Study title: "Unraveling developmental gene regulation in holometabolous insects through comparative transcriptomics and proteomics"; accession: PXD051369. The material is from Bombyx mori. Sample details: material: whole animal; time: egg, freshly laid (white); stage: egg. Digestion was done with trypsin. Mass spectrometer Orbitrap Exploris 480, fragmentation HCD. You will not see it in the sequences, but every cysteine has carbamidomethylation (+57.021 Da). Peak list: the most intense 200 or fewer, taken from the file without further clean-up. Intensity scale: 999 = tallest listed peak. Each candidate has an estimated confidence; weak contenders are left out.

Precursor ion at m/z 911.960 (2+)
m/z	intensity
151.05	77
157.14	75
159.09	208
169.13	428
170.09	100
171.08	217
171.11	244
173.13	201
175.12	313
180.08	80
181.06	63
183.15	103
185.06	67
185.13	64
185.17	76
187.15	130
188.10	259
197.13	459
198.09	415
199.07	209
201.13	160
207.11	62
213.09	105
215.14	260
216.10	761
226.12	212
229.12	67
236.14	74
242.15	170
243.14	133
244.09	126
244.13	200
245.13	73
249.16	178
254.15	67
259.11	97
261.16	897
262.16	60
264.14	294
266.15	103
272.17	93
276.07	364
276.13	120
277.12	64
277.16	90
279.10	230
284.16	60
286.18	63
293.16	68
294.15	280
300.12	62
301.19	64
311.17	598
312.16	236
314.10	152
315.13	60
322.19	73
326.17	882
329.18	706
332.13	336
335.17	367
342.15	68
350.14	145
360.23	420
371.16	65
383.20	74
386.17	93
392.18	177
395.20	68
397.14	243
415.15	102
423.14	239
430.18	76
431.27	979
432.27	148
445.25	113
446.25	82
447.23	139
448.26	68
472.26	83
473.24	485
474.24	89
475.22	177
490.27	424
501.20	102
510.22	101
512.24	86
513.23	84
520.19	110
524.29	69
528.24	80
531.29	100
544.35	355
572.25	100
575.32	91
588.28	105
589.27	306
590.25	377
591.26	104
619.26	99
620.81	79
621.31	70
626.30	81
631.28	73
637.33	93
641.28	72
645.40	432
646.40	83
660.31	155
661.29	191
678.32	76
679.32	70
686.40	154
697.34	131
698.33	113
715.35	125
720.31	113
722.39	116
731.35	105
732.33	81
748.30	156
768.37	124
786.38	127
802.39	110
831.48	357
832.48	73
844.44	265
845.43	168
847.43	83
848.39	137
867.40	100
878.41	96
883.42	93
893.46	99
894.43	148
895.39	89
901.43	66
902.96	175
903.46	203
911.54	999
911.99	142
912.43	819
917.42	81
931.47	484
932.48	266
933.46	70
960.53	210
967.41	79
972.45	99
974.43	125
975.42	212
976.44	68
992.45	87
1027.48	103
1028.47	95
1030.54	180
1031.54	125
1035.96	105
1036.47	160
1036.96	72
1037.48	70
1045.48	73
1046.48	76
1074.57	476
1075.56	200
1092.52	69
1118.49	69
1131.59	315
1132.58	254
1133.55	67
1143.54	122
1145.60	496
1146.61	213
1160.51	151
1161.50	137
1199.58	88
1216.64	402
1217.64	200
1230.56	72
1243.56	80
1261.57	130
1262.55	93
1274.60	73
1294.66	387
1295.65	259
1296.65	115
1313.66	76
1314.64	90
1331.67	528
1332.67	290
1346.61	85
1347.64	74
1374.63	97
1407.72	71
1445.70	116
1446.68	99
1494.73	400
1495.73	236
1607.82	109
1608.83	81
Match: QSLYDAANEWTIAVNK (prob. 99%)
Theoretical neutral mass: 1821.8897 Da | Intensity explained: 46% | Source protein: Glutaredoxin domain-containing protein (A0A8R2GBD8) | Taxon: Bombyx mori | Precursor neutral mass: 1821.905 Da | Order not fixed by the main ion series: Q1-S2, N15-K16
Assignments: 261.16 y2, 360.23 y3, 431.27 y4, 544.35 y5, 645.40 y6, 831.48 y7, 960.53 y8, 1074.57 y9, 1145.60 y10, 1216.64 y11, 1331.67 y12, 1494.73 y13, 1607.82 y14, 216.10 b2, 329.18 b3, 678.32 b6, 992.45 b9, 244.13 y2-NH3, 1313.66 y12-H2O, 1314.64 y12-NH3, 198.09 b2-H2O, 199.07 b2-NH3, 311.17 b3-H2O, 312.16 b3-NH3, 474.24 b4-H2O, 475.22 b4-NH3, 589.27 b5-H2O, 590.25 b5-NH3, 660.31 b6-H2O, 661.29 b6-NH3, 732.33 b7-NH3, 974.43 b9-H2O, 975.42 b9-NH3, 1160.51 b10-H2O, 1374.63 b12-H2O, 188.10 a2, 301.19 a3, 157.14 int. IA-CO, 171.11 int. AV, 173.13 int. SL-CO, 185.13 int. IA, 187.15 int. TI-CO, 197.13 int. TI-H2O, 201.13 int. SL, 215.14 int. TI, 244.09 int. NE, 249.16 int. LY-CO, 277.16 int. LY, 279.10 int. YD, 286.18 int. TIA, 315.13 int. ANE, 350.14 int. YDA, 386.17 int. AANE, 392.18 int. LYD, 430.18 int. NEW, 472.26 int. WTIA, 159.09 imm(W), 262.16 y2+i, 432.27 y4+i, 591.26 b5-NH3+i, 832.48 y7+i, 1075.56 y9+i, 1146.61 y10+i, 1161.50 b10-H2O+i, 1217.64 y11+i, 1332.67 y12+i, 1495.73 y13+i, 1608.83 y14+i